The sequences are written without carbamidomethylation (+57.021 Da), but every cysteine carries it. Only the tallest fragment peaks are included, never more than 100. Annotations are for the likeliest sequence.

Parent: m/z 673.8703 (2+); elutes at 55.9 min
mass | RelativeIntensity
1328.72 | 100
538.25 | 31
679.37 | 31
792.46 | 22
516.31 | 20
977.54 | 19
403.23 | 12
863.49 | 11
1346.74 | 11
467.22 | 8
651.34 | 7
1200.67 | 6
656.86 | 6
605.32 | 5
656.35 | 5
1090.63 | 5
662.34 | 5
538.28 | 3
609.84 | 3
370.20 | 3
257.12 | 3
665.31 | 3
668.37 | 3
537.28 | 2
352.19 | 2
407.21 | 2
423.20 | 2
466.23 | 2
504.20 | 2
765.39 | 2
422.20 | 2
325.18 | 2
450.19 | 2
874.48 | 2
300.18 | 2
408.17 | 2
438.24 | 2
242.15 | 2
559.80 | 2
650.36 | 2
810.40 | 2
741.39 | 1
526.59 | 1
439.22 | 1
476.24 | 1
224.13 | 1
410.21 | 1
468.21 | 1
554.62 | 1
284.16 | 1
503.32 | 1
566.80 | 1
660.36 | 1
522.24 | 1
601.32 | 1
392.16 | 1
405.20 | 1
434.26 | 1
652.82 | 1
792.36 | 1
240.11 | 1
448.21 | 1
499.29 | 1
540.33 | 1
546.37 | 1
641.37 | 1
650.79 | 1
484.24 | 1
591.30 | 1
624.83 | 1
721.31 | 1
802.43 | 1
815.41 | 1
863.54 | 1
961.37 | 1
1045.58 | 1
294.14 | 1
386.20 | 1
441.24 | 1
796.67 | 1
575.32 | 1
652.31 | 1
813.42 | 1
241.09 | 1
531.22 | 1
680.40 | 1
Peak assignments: 538.25 b(5)-NH3, 679.37 y(5), 792.46 y(6), 516.31 y(4), 977.54 y(8), 403.23 y(3), 863.49 y(7), 1346.74 prec, 467.22 b(4)-NH3, 651.34 b(6)-NH3, 1200.67 y(10)-H2O, 1090.63 y(9), 662.34 y(5)-NH3, 609.84 y(10)(2+), 370.20 b(3), 257.12 b(2), 668.37 b(6), 537.28 b(5)-H2O, 352.19 b(3)-H2O, 466.23 b(4)-H2O, 242.15 int QL, 650.36 b(6)-H2O, 503.32 int LYII, 601.32 y(10)-NH3(2+), 499.29 y(4)-NH3, 484.24 b(4), 386.20 y(3)-NH3, 813.42 b(7)-H2O
Possible identities:
1) QQLNALYIIDR - confident, 99%
Molecular formula: C60H99N17O18; Error: -6.9 ppm; Measured neutral mass: 1345.726 Da; Order not shown by the fragments: I9-R11

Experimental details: The proteins underwent trypsin digestion.